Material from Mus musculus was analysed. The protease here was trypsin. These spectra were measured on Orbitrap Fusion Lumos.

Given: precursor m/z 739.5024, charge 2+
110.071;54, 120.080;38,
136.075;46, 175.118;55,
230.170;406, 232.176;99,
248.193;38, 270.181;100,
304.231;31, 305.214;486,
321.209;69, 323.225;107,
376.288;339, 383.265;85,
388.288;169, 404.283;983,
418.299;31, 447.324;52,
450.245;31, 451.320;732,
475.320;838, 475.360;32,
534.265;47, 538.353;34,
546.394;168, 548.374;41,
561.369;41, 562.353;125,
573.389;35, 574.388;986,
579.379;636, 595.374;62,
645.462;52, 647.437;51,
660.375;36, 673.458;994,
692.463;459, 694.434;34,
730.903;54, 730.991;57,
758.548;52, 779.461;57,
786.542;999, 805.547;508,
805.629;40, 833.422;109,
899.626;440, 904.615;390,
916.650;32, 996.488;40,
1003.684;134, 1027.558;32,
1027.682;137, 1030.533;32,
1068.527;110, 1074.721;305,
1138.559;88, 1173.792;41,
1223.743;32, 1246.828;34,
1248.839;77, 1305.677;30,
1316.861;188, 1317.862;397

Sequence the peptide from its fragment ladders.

A neutral mass of 1476.990 Da follows from the precursor at m/z 739.5024 with charge 2+.

Starting from water plus a proton (19.018), the y series reads from the C-terminus:
y1 451.320: +432.302 = K(+304.21)
y2 579.379: +128.059 = Q
y3 692.463: +113.084 = L/I
y4 805.547: +113.084 = L/I
y5 904.615: +99.068 = V
y6 1003.684: +99.069 = V
y7 1074.721: +71.037 = A
Interval from the last y ion to the full peptide (MH+): 403.28 = V with the terminal +304.21

Reading from the N-terminal end, the b series starts at a proton (1.007):
b1 404.283: +403.276 = V with the terminal +304.21
b2 475.320: +71.037 = A
b3 574.388: +99.068 = V
b4 673.458: +99.070 = V
b5 786.542: +113.084 = L/I
b6 899.626: +113.084 = L/I
b7 1027.682: +128.056 = Q
Spacing between the final b ion and MH+ minus water: 432.30 = K(+304.21)

For the matched peptide, (tmtpro)-VAVVLIQK(tmtpro), the calculated mass is 1476.989 Da. The mass differences alone cannot distinguish L from I.

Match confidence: 0.99
Annotated peaks:
AVV internal 270.181
tag ion 305.214
a1 376.288
AVVL internal 383.265
b1 404.283
a2 447.324
y1 451.320
b2 475.320
a3 546.394
y2-18 561.369
y2-17 562.353
b3 574.388
y2 579.379
a4 645.462
b4 673.458
y3 692.463
prec-17(2+) 730.991
a5 758.548
b5 786.542
y4 805.547
b6 899.626
y5 904.615
y6 1003.684
b7 1027.682
y7 1074.721